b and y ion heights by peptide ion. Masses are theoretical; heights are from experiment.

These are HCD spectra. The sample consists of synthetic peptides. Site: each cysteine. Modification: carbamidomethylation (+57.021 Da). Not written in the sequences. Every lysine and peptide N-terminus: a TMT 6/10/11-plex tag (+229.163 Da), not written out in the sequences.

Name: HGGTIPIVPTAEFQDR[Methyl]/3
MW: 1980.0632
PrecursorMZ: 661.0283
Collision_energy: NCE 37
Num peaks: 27
189.1346 390 y(1)
212.6289 10 b(2)++
241.1397 30 b(3)++
291.6635 130 b(4)++
304.1616 40 y(2)
348.2055 460 b(5)++
367.2291 140 b(1)
396.7319 220 b(6)++
424.2506 40 b(2)
432.2201 60 y(3)
453.2740 60 b(7)++
481.2720 90 b(3)
489.2380 220 y(8)++
538.7722 10 y(9)++
579.2885 190 y(4)
582.3197 629 b(4)
695.4038 999 b(5)
708.3311 120 y(5)
779.3682 230 y(6)
792.4565 50 b(6)
880.4159 230 y(7)
905.5406 230 b(7)
977.4687 779 y(8)
1004.6090 80 b(8)
1076.5371 70 y(9)
1189.6212 20 y(10)
1286.6740 30 y(11)

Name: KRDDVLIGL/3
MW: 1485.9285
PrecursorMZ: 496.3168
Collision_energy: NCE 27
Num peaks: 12
132.1019 367 y(1)
189.1234 976 y(2)
302.2074 138 y(3)
372.2682 11 b(2)++
429.7817 149 b(3)++
487.2952 333 b(4)++
514.3599 11 y(5)
536.8294 184 b(5)++
593.3714 999 b(6)++
629.3868 11 y(6)
649.9135 872 b(7)++
678.4242 482 b(8)++

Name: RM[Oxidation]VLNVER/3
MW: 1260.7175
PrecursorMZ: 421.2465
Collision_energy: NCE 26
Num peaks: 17
175.1190 999 y(1)
193.6393 193 b(1)++
259.1401 48 y(4)++
267.1570 193 b(2)++
304.1616 108 y(2)
315.6821 36 y(5)++
316.6912 48 b(3)++
373.2332 36 b(4)++
403.2299 193 y(3)
430.2547 253 b(5)++
479.7889 253 b(6)++
517.2729 759 y(4)
544.3102 770 b(7)++
630.3569 253 y(5)
729.4254 217 y(6)
859.5021 12 b(5)
876.4608 24 y(7)

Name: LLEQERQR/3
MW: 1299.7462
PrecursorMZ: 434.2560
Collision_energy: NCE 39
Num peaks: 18
175.1190 500 y(1)
230.1430 230 y(3)++
294.6642 40 y(4)++
303.1775 230 y(2)
343.2543 999 b(1)
358.6935 350 y(5)++
423.2148 60 y(6)++
456.3383 739 b(2)
459.2786 60 y(3)
479.7569 240 y(7)++
499.7953 140 b(6)++
585.3809 400 b(3)
588.3212 40 y(4)
713.4395 60 b(4)
716.3798 20 y(5)
842.4821 40 b(5)
845.4224 10 y(6)
958.5065 10 y(7)

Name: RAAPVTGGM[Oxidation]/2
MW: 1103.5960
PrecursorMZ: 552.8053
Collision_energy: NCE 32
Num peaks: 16
166.0532 999 y(1)
223.0747 300 y(2)
280.0962 210 y(3)
362.7370 220 b(5)++
381.1439 190 y(4)
386.2713 110 b(1)
413.2608 340 b(6)++
441.7716 180 b(7)++
470.2823 470 b(8)++
528.3455 260 b(3)
577.2650 130 y(6)
648.3021 70 y(7)
724.4667 360 b(5)
825.5144 290 b(6)
882.5359 290 b(7)
939.5573 519 b(8)